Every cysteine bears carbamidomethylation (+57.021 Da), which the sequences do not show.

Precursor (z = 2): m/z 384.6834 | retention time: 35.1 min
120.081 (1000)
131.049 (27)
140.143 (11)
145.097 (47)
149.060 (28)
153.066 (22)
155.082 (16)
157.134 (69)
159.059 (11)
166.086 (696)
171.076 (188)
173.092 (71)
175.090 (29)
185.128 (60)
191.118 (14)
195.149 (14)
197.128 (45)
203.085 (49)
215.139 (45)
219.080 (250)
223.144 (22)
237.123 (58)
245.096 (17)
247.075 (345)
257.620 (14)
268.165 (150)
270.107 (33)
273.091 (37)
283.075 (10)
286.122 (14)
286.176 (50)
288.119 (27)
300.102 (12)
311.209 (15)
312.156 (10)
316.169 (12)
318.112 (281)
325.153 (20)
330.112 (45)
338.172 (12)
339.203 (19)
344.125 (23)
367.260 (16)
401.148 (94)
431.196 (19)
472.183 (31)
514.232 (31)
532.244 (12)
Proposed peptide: DMALTAF
Certainty: very likely
Alternative assignments: none in contention
Chemical formula: C34H53N7O11S
Calculated mass: 767.3524 Da
Bonds covered: 5 of 6
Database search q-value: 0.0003
Peptide ends: one end was not made by the enzyme
Fragment ions: y1 +F at 166.09, y2 +A at 237.12, y3 +T at 338.17, b2 +DM at 247.08, b3 +A at 318.11, b4 +L at 431.20, b5 +T at 532.24, b3-H2O at 300.10, b5-H2O at 514.23, a2 at 219.08, internal TA-CO at 145.10, internal TA-H2O at 155.08, internal AL-CO at 157.13, internal TA at 173.09, internal MA-CO at 175.09, internal AL at 185.13, internal LT-H2O at 197.13, internal MA at 203.09, internal LT at 215.14, internal ALT-H2O at 268.17, internal ALT at 286.18, internal MAL at 316.17, immonium F at 120.08

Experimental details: Biological source: Homo sapiens. Recorded for this sample: material: cord blood serum; clinical group: HLA-conferred type 1 diabetes risk; time: birth. Proteins were cut into peptides with trypsin. Fragmentation: HCD; instrument: Q Exactive HF.